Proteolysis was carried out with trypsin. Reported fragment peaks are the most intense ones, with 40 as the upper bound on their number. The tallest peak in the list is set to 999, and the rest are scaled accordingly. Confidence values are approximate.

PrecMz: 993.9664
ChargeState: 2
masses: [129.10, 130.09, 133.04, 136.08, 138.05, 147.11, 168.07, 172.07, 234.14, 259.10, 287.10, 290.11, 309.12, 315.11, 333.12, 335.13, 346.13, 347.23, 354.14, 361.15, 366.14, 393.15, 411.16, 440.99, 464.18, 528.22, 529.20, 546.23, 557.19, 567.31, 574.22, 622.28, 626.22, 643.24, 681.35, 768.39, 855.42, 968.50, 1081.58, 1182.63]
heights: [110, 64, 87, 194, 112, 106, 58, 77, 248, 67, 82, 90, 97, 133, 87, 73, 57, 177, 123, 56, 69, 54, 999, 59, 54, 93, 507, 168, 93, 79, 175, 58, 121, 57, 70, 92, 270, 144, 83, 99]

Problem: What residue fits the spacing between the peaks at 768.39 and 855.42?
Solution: For a gap of 87.03, the match is serine (S), with residue mass 87.03.

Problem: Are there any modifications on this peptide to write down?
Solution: Reportable modification: yes; cyclisation to pyroglutamate on the N-terminus and carbamidomethylation on C7.

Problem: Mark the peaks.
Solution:
y1 147.11
y2 234.14
y3 347.23
y5 567.31
y6 681.35
y7 768.39
y8 855.42
y9 968.50
y10 1081.58
y11 1182.63
b4 354.14
b5 411.16
b6 574.22
y1-H2O 129.10
y1-NH3 130.09
b5-H2O 393.15
b6-NH3 557.19
a6 546.23
internal NG 172.07
internal SNG 259.10
internal C(cam)AT-H2O 315.11
internal C(cam)AT 333.12
internal NGY 335.13
internal SSNG 346.13
immonium C(cam) 133.04
immonium Y 136.08

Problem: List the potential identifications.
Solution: {"(pyro)-QGANGYC(cam)ATLISSNGYLSK": "very high, 99%"}